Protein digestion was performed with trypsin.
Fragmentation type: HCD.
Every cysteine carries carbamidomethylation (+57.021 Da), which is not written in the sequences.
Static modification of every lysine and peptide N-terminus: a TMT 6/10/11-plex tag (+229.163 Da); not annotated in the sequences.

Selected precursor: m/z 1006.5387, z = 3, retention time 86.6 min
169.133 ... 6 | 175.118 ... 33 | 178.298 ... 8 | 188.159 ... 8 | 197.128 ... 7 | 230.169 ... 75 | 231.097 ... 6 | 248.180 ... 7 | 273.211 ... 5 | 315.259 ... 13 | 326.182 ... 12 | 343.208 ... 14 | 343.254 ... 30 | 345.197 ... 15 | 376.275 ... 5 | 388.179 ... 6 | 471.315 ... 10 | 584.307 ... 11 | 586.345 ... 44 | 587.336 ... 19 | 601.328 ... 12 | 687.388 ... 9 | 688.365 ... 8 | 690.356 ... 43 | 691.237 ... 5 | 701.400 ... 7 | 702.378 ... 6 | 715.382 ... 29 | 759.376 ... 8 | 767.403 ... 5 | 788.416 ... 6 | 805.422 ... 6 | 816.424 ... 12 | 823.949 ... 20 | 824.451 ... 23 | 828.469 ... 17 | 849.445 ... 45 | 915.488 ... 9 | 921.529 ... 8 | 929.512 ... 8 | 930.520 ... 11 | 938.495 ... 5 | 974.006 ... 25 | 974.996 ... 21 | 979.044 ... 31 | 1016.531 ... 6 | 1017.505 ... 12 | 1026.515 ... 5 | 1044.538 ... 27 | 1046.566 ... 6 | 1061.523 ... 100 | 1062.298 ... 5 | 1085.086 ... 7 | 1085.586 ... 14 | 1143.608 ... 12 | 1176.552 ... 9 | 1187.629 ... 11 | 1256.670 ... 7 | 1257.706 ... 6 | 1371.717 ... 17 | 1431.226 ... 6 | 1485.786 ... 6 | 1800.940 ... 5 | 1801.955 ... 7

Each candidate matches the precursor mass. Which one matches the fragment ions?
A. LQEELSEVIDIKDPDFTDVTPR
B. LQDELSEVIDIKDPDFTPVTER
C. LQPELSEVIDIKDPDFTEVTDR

The answer is B. Matched b and y ions by option: 5 for A, 20 for B and 3 for C.

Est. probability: 99%
What each peak is: y1 at 175.12, y5 at 601.33, y6 at 702.38, y7 at 849.45, y9 at 1061.52, y10 at 1176.55, y11^2 at 767.40, y12^2 at 823.95, b1 at 343.25, b2 at 471.32, b3 at 586.35, b4 at 715.38, b5 at 828.47, b6 at 915.49, b7 at 1044.54, b8 at 1143.61, b10 at 1371.72, b12^2 at 921.53, b13^2 at 979.04, b15^2 at 1085.09, y3-NH3 at 388.18, y5-NH3 at 584.31, a1 at 315.26, a4 at 687.39, internal PV-CO at 169.13, internal PV at 197.13, internal TE at 231.10, internal DIKD at 701.40, intact tag at 230.17, y12^2 iso1 at 824.45, b15^2 iso1 at 1085.59